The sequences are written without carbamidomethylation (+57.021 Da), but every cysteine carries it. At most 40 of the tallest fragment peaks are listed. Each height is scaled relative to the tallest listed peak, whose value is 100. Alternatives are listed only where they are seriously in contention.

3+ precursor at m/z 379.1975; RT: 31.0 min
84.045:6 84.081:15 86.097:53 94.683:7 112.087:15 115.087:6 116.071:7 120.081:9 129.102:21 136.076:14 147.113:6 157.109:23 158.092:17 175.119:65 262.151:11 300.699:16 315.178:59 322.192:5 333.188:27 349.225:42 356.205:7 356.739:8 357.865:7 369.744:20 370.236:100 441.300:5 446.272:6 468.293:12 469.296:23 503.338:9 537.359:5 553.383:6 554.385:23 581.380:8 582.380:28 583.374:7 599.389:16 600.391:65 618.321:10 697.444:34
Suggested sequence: M[Oxidation]ELKGDIASR [near certain, 99%]
Modifications: oxidation on M1; Molecular formula: C46H82N14O17S; Calculated mass: 1134.5703 Da; Mass error: +0.3 ppm; Explained intensity: 38%; Backbone bonds with an ion: 5 of 9; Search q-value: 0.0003; Source protein: Putative alkyl hydroperoxide reductase/ Thiol specific antioxidant/ Mal allergen (PBR_1814, D8DUR3); Protein positions: 95-104; Measured neutral mass: 1134.571 Da
Explained peaks:
84.045 6 imm. E-H2O
84.081 15 imm. K-NH3
86.097 53 imm. L/I
94.683 7 unassigned
112.087 15 imm. R-NH3
115.087 6 unassigned
116.071 7 unassigned
120.081 9 unassigned
129.102 21 unassigned
136.076 14 unassigned
147.113 6 unassigned
157.109 23 y1-H2O
158.092 17 y1-NH3
175.119 65 y1
262.151 11 y2
300.699 16 unassigned
315.178 59 y3-H2O
322.192 5 unassigned
333.188 27 y3
349.225 42 unassigned
356.205 7 unassigned
356.739 8 unassigned
357.865 7 parent-CH4SO 3+
369.744 20 unassigned
370.236 100 unassigned
441.300 5 unassigned
446.272 6 y4
468.293 12 unassigned
469.296 23 unassigned
503.338 9 unassigned
537.359 5 unassigned
553.383 6 unassigned
554.385 23 unassigned
581.380 8 unassigned
582.380 28 unassigned
583.374 7 unassigned
599.389 16 unassigned
600.391 65 unassigned
618.321 10 y6
697.444 34 unassigned

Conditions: This sample is of Segatella baroniae B14 origin. Sample conditions: strain: B14; material: cells; medium: M2-B. Digestion: trypsin. Instrument = Q Exactive HF; fragmentation = HCD.